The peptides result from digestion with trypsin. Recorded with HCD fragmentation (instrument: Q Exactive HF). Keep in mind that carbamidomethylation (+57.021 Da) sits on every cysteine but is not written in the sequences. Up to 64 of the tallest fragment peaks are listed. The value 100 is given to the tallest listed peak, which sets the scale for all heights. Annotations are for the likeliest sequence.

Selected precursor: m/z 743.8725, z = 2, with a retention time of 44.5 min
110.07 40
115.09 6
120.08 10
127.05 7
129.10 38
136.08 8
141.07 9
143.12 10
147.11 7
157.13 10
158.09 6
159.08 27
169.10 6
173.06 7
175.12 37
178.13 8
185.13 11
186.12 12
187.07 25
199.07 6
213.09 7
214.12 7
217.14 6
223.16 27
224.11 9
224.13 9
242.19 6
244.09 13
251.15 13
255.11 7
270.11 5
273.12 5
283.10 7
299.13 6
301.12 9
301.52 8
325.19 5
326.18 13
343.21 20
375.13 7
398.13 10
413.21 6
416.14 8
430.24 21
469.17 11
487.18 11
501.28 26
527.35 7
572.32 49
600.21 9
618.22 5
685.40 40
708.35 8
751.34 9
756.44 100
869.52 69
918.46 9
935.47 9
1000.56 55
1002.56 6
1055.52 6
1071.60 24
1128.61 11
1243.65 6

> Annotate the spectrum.
157.13 int IA-CO; 158.09 y_1-NH3; 159.08 a_2; 169.10 int PA; 173.06 int GN[+0.9840]; 175.12 y_1; 185.13 int IA; 187.07 b_2; 244.09 b_3; 301.12 int AGN[+0.9840]G; 326.18 y_3-NH3; 343.21 y_3; 375.13 int N[+0.9840]GAM; 398.13 b_5-H2O; 413.21 y_4-NH3; 416.14 b_5; 430.24 y_4; 469.17 b_6-H2O; 487.18 b_6; 501.28 y_5; 572.32 y_6; 600.21 b_7-H2O; 618.22 b_7; 685.40 y_7; 756.44 y_8; 869.52 y_9; 1000.56 y_10; 1071.60 y_11; 1128.61 y_12; 1243.65 y_13

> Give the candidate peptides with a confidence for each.
DAGN[+0.9840]GAMIALAASPAR [99%]

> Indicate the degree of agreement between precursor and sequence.
The computed m/z is 743.8696; the error is therefore +3.9 ppm.

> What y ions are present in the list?
y1, y3, y4, y5, y6, y7, y8, y9, y10, y11, y12 and y13.